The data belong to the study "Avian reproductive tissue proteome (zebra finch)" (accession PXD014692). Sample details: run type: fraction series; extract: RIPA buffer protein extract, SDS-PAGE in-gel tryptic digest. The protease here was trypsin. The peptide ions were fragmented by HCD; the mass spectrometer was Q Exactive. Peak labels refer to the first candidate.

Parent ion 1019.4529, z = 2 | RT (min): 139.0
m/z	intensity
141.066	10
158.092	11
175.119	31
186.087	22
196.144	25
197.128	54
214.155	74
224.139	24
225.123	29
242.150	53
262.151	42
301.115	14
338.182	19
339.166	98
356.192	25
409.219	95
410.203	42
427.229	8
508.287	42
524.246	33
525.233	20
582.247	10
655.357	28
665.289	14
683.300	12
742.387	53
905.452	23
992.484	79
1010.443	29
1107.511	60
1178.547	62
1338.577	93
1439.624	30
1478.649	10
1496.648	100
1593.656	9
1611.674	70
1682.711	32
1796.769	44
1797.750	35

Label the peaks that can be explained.
175.12 (y(1) +R), 262.15 (y(2) +S), 409.22 (y(3) +F), 508.29 (y(4) +V), 655.36 (y(5) +F), 742.39 (y(6) +S), 905.45 (y(7) +Y), 992.48 (y(8) +S), 1107.51 (y(9) +D), 1178.55 (y(10) +A), 1338.58 (y(11) +C[+57.0215]), 1439.62 (y(12) +T), 1496.65 (y(13) +G), 1611.67 (y(14) +D), 1682.71 (y(15) +A), 1796.77 (y(16) +N), 242.15 (b(2) +QL), 356.19 (b(3) +N), 427.23 (b(4) +A), 158.09 (y(1)-NH3), 1478.65 (y(13)-H2O), 1593.66 (y(14)-H2O), 224.14 (b(2)-H2O), 225.12 (b(2)-NH3), 338.18 (b(3)-H2O), 339.17 (b(3)-NH3), 410.20 (b(4)-NH3), 524.25 (b(5)-H2O), 525.23 (b(5)-NH3), 582.25 (b(6)-NH3), 683.30 (b(7)-NH3), 214.16 (a(2)), 1010.44 (precursor-H2O++), 186.09 (internal-NA), 301.12 (internal-NAD)

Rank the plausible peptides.
QLNADGTC[+57.0215]ADSYSFVFSR (99%)

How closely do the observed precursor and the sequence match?
m/z calculated: 1019.4522. Resulting error: +0.7 ppm.

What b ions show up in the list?
b2, b3 and b4.